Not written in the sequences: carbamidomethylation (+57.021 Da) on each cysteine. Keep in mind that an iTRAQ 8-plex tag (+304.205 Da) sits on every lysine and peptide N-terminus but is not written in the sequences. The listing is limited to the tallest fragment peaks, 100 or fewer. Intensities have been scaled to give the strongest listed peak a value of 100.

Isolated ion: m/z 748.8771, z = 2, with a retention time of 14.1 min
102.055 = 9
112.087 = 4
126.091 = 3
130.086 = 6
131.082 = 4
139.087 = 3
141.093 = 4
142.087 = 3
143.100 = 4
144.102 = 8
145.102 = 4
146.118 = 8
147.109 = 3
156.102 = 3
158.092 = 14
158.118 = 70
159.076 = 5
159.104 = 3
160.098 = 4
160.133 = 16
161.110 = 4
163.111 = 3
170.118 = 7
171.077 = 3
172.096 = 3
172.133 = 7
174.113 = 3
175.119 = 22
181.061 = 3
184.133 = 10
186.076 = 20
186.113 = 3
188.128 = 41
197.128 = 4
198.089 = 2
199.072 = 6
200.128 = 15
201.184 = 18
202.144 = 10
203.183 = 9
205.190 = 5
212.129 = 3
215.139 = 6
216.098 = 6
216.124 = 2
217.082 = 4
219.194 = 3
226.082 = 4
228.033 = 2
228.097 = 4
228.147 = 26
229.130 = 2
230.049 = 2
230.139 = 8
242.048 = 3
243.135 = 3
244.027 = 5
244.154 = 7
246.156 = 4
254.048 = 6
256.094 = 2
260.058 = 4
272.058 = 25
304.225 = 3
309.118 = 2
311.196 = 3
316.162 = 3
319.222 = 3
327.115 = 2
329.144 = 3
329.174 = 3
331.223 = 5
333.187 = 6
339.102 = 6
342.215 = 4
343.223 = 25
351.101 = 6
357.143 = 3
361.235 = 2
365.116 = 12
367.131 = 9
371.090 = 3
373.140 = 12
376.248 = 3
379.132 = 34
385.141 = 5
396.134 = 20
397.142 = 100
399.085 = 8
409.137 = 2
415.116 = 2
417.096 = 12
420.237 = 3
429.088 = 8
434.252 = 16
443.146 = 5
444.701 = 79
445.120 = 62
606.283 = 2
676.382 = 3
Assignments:
ion	m/z
E immonium	102.06
R-NH3 immonium	112.09
y1-NH3+	158.09
y1+	175.12
y2-H2O+	228.15
y2-NH3+	229.13
y2+	246.16
y3-NH3+	316.16
y3+	333.19
b1+	434.25
y6+	606.28
b3+	676.38
Call: EIENTGSESAR
Certainty: 0.90
Modified residues: only the fixed ones
Monoisotopic mass: 1495.7421 Da
Error: -1.7 ppm
Bond coverage: 6 of 10
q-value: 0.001
Protein: A-kinase anchor protein 13 (Akap13, F1M3G7)
Observed mass: 1495.740 Da
Residues the ladder does not order: I2-E3, N4-T5, G6-E8

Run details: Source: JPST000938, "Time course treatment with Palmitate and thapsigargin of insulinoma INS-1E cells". This sample is of Rattus rattus origin. Experimental condition: material: INS-1E insulinoma cells; strain: INS-1E. The proteins were cleaved with trypsin. MS instrument: LTQ Orbitrap Velos | fragmentation: HCD.